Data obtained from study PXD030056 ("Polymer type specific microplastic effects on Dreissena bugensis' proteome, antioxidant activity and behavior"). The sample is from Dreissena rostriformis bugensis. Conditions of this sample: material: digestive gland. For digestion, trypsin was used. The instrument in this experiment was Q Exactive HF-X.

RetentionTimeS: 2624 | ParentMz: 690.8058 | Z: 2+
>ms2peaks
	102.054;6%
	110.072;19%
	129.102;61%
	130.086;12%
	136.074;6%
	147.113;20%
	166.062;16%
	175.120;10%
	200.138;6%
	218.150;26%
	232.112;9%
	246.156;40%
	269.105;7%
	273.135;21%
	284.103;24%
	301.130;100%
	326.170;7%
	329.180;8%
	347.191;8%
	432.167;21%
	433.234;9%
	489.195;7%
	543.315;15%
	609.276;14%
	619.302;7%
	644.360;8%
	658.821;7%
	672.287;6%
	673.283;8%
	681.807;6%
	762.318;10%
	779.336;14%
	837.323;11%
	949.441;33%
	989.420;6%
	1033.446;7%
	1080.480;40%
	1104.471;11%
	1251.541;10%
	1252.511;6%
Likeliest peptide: FH[+15.9949]MGIC[+57.0215]GENTAK
Match probability: 0.99
Not ruled out: nothing close
Modifications: oxidation on H2 and carbamidomethylation on C6
Formula: C57H89N17O19S2
Bonds covered: 7 of 11
Neutral mass: 1379.597 Da
Order not fixed by the main ion series: F1-H2, G7-T10
Interpreted peaks: 147.113 = y1 +K | 218.150 = y2 +A | 619.302 = y6 | 779.336 = y7 +C[+57.0215] | 949.441 = y9 +GI | 1080.480 = y10 +M | 301.130 = b2 +FH[+15.9949] | 432.167 = b3 +M | 489.195 = b4 +G | 129.102 = y1-H2O | 130.086 = y1-NH3 | 200.138 = y2-H2O | 273.135 = a2 | 681.807 = precursor-H2O^2 | 102.054 = E immonium | 110.072 = H immonium